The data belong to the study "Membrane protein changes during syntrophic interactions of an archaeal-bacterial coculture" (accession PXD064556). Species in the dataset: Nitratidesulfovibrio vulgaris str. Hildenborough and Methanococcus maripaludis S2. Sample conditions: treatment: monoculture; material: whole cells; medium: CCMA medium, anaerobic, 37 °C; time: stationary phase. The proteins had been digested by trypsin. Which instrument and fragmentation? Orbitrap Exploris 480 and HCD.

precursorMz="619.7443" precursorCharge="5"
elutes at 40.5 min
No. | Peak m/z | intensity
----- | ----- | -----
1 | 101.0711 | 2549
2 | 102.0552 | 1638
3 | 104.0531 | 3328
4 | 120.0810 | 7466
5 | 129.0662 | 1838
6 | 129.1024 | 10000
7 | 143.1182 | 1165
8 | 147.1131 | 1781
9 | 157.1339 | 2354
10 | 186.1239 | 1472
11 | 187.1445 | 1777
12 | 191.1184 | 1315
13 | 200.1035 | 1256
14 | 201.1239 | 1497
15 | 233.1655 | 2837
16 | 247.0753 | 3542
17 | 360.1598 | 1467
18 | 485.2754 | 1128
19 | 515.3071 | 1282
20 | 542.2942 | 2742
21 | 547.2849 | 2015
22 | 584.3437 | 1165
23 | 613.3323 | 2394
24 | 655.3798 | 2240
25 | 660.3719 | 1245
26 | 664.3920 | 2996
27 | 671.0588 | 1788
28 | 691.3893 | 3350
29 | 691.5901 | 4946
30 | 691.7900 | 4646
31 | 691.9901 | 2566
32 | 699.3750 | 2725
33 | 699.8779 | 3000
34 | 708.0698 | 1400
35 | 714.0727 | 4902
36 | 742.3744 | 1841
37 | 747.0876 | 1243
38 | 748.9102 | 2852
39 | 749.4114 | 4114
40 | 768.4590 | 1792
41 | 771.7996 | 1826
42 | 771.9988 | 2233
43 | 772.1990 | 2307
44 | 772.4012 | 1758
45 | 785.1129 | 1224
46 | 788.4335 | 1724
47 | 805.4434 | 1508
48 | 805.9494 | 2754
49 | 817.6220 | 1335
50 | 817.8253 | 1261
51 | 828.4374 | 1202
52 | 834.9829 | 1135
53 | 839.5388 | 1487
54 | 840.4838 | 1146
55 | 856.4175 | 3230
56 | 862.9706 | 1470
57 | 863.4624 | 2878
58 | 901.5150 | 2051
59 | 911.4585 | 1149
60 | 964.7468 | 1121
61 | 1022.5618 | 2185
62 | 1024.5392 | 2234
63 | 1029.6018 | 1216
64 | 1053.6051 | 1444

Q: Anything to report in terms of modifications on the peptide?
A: None.

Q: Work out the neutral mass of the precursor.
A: (m/z − 1.00728) × 5 = 3093.685 Da.

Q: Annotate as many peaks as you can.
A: 147.1131 = y1+, 547.2849 = y6+, 660.3719 = y7+, 788.4335 = y8+, 901.5150 = y9+, 1029.6018 = y10+, 515.3071 = y10++, 664.3920 = y13++, 834.9829 = y16++, 671.0588 = y19+++, 714.0727 = y20+++, 785.1129 = y22+++, 542.2942 = b5+, 613.3323 = b6+, 742.3744 = b7+, 856.4175 = b8+, 129.1024 = y1-H2O+, 201.1239 = y2-NH3+, 655.3798 = y13-H2O++, 1024.5392 = b19-H2O++, 101.0711 = immonium Q, 102.0552 = immonium E

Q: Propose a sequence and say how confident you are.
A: KALNDAENVEDVKEVLNAIKLQIGSQGAK
Probability: 99%

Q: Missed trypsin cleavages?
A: 3, after K1, K13 and K20.